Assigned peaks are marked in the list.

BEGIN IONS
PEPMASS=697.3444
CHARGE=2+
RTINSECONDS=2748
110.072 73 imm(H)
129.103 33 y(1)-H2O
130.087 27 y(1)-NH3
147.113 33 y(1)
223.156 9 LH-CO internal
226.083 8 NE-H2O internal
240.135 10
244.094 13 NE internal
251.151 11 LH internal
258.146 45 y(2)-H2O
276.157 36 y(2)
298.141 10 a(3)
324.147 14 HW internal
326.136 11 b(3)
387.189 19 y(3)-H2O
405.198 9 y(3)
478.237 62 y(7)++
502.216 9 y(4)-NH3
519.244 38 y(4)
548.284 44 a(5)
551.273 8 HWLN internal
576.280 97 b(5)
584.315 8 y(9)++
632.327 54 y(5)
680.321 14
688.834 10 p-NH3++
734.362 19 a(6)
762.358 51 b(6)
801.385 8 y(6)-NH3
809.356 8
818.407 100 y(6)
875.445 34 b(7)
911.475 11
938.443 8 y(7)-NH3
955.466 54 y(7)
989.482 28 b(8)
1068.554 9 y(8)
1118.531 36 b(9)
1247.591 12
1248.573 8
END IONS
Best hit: [Gln->pyro-Glu]-QDVLHWLNEEK, probability 99%
Monoisotopic mass: 1392.6674 Da; Share of listed intensity explained: 94%; Bonds covered: 9 of 10; From protein: Serine/threonine-protein phosphatase 6 regulatory subunit 2 (PPP6R2, O75170); Protein positions: 180-190; Organism: Homo sapiens

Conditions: The sample originates from Homo sapiens. The proteins had been digested by trypsin. Fragmentation | HCD.